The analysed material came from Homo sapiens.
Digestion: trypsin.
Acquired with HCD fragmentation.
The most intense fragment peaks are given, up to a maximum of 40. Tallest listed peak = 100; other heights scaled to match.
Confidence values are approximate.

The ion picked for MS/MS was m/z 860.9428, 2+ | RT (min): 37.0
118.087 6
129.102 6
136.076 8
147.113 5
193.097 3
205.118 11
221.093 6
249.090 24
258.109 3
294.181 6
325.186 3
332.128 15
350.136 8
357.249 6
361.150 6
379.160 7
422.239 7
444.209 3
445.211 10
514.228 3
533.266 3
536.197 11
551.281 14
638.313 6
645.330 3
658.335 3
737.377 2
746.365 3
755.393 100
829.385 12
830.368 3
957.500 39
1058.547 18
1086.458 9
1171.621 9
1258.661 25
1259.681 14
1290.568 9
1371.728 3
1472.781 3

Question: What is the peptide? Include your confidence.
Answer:
#1 M(+15.99)TTISLTPSNSNTPLK (99%)

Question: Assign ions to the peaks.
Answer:
  147.113 y1
  357.249 y3
  957.500 y9
  1058.547 y10
  1171.621 y11
  1258.661 y12
  1371.728 y13
  1472.781 y14
  249.090 b2
  350.136 b3
  129.102 y1-H2O
  755.393 y7-H2O
  332.128 b3-H2O
  445.211 b4-H2O
  645.330 b6-H2O
  746.365 b7-H2O
  221.093 a2

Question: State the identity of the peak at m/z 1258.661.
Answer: Peak at m/z 1258.661, assigned y12: the last 12 residues (SLTPSNSNTPLK), charge 1+.